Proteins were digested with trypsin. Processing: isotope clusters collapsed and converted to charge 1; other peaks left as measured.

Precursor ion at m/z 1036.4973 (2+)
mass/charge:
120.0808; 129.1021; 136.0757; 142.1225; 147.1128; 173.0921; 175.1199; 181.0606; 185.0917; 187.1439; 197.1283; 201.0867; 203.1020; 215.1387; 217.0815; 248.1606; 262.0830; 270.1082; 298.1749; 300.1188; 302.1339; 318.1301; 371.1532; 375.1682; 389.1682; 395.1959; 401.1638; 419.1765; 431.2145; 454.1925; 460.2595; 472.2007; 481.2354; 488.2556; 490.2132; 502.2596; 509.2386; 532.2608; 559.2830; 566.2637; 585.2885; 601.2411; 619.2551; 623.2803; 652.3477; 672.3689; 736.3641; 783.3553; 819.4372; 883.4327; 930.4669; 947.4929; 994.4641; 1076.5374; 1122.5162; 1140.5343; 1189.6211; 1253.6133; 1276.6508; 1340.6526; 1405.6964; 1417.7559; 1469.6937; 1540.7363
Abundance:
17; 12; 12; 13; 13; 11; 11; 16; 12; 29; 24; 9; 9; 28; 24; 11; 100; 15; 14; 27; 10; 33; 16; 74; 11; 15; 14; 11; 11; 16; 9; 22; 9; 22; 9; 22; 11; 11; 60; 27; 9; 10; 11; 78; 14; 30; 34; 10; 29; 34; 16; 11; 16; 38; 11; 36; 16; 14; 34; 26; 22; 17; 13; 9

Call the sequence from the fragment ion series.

The precursor is at m/z 1036.4973, its charge is 2+, and its neutral mass is 2070.980 Da.

y ions, from the C-terminus, starting at water plus a proton (19.018):
y1 147.1128: +128.0950 = K
y2 248.1606: +101.0478 = T
y3 395.1959: +147.0353 = M(+15.99)
y4 509.2386: +114.0427 = N
y5 566.2637: +57.0251 = G
y6 623.2803: +57.0166 = G
y7 736.3641: +113.0838 = L/I
y8 883.4327: +147.0686 = F
y10 1140.5343: +257.1016 = tentatively A + W, or C(+57.02) + P, or E + Q, order unknown
y11 1253.6133: +113.0790 = L/I
y12 1340.6526: +87.0393 = S
y13 1469.6937: +129.0411 = E
y14 1540.7363: +71.0426 = A
Last y -> MH+ (whole peptide): 531.25 = residues not identified by this step

b series, read from the N-terminus, starting from a proton (1.007):
b2 215.1387: +214.1314 = tentatively L/I + T, order unknown
b4 431.2145: +216.0758 = tentatively D + T, or E + S, order unknown
b5 532.2608: +101.0463 = T

Putting the steps together: <214.1314><216.0758>TAESL<257.1016>FLGGNM(ox)TK. This is not a full sequence. Each L may be isoleucine.

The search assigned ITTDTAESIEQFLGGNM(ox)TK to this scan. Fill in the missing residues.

- IT: calculated 214.132, observed 214.1314
- TD: calculated 216.075, observed 216.0758
- EQ: calculated 257.101, observed 257.1016
Whole peptide: calculated 2070.978 Da, measured 2070.980.

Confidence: 99%
Identified fragments: 147.1128 -> y1, 248.1606 -> y2, 395.1959 -> y3, 509.2386 -> y4, 566.2637 -> y5, 623.2803 -> y6, 736.3641 -> y7, 883.4327 -> y8, 1140.5343 -> y10, 1253.6133 -> y11, 1340.6526 -> y12, 1469.6937 -> y13, 1540.7363 -> y14, 215.1387 -> b2, 431.2145 -> b4, 532.2608 -> b5, 129.1021 -> y1-H2O, 502.2596 -> y5-CH4SO, 559.2830 -> y6-CH4SO, 672.3689 -> y7-CH4SO, 819.4372 -> y8-CH4SO, 947.4929 -> y9-CH4SO, 994.4641 -> y9-NH3, 1076.5374 -> y10-CH4SO, 1122.5162 -> y10-H2O, 1189.6211 -> y11-CH4SO, 1276.6508 -> y12-CH4SO, 1405.6964 -> y13-CH4SO, 197.1283 -> b2-H2O, 298.1749 -> b3-H2O, 585.2885 -> b6-H2O, 187.1439 -> a2, 300.1188 -> int. TTD-H2O, 302.1339 -> int. TAE, 318.1301 -> int. TTD, 389.1682 -> int. TDTA, 419.1765 -> int. TTDT, 120.0808 -> immonium F